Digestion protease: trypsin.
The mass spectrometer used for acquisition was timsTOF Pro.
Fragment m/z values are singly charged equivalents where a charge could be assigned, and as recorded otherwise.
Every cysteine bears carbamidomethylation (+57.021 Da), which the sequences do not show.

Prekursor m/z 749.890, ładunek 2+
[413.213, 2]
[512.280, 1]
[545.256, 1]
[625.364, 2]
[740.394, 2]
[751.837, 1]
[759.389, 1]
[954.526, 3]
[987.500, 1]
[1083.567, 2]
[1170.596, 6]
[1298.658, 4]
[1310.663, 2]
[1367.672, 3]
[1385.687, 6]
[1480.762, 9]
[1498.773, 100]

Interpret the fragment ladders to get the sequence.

With m/z 749.890 and charge 2+, the precursor has a neutral mass of 1497.765 Da.

In the y series, reading runs from the C-terminus and begins at water plus a proton (19.018):
y? 413.213: +394.195 = residues left unassigned
y? 512.280: +99.067 = V
y? 625.364: +113.084 = L/I
y? 740.394: +115.030 = D
y? 954.526: +214.132 = maybe L/I + T; order not shown
y? 1083.567: +129.041 = E
y? 1170.596: +87.029 = S
y? 1298.658: +128.062 = maybe Q, or A + G; order not shown
y? 1385.687: +87.029 = S
Difference between MH+ and the last y ion: 113.09 = L/I

b-ion series, N-terminus onward, starting at 1.007 (a proton):
b? 545.256: +544.249 = residues left unassigned
b? 759.389: +214.133 = maybe L/I + T; order not shown
b? 987.500: +228.111 = maybe D + L/I, or E + V, or M + P; order not shown
b? 1310.663: +323.163 = residues left unassigned
b? 1367.672: +57.009 = G
The whole peptide (MH+ - H2O) lies 113.09 above the last b ion, matching L/I

Across the two ladders, b 1310.663 to the complement of y 413.213: 224.10 = maybe H + S; order not shown

So far the sequence reads LS{128.062}SE{214.133}DLV{224.10}GL, with masses in place of the unread parts. Each L may be isoleucine.

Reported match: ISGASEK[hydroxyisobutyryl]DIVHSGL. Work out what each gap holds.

- GA: calculated 128.059, observed 128.062
- K[hydroxyisobutyryl]: calculated 214.132, observed 214.133
- HS: calculated 224.091, observed 224.10
Total: 1497.767 Da calculated, 1497.765 Da from the precursor.

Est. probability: 90%
Assignments: 413.213 y4 | 512.280 y5 +V | 625.364 y6 +I | 740.394 y7 +D | 954.526 y8 +K[hydroxyisobutyryl] | 1083.567 y9 +E | 1170.596 y10 +S | 1298.658 y12 +GA | 1385.687 y13 +S | 545.256 b6 | 759.389 b7 +K[hydroxyisobutyryl] | 987.500 b9 +DI | 1310.663 b12 +VHS | 1367.672 b13 +G | 1498.773 parent